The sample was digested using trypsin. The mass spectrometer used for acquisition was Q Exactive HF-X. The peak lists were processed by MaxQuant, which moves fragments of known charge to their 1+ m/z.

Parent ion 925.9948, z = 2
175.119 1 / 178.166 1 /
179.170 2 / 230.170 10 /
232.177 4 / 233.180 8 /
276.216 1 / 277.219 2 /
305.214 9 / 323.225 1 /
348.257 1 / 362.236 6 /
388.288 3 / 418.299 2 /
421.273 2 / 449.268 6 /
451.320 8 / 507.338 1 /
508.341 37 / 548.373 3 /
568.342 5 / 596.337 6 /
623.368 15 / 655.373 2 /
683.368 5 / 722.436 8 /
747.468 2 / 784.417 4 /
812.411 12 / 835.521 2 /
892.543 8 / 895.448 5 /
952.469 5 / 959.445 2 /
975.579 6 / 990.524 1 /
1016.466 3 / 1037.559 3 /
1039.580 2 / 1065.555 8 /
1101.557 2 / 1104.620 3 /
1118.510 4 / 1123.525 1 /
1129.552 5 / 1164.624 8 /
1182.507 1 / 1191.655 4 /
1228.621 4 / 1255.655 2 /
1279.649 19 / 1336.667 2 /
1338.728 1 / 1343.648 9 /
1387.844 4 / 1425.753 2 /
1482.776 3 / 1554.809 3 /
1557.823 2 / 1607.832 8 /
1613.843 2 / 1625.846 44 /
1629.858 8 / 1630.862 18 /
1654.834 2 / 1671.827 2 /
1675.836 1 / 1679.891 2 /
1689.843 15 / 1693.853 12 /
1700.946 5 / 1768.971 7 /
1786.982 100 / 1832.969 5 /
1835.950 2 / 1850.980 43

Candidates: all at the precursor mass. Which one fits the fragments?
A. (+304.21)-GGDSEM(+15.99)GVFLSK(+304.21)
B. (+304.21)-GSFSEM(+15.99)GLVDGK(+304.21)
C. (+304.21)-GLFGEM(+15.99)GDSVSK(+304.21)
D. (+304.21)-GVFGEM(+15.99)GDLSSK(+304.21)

B fits best. Matched b and y ions per candidate: 2 for A, 18 for B, 2 for C and 2 for D.

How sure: very strong, 99%
Peak assignments: {"451.320": "y1", "508.341": "y2", "623.368": "y3", "722.436": "y4", "835.521": "y5", "892.543": "y6", "1039.580": "y7", "1255.655": "y9", "362.236": "b1", "449.268": "b2", "596.337": "b3", "683.368": "b4", "812.411": "b5", "959.445": "b6", "1016.466": "b7", "1129.552": "b8", "1228.621": "b9", "1343.648": "b10", "975.579": "y7-64", "1104.620": "y8-64", "1191.655": "y9-64", "1338.728": "y10-64", "1425.753": "y11-64", "895.448": "b6-64", "952.469": "b7-64", "1065.555": "b8-64", "1164.624": "b9-64", "1279.649": "b10-64", "1336.667": "b11-64", "421.273": "a2", "568.342": "a3", "655.373": "a4", "784.417": "a5", "1101.557": "a8", "1850.980": "parent", "305.214": "whole tag"}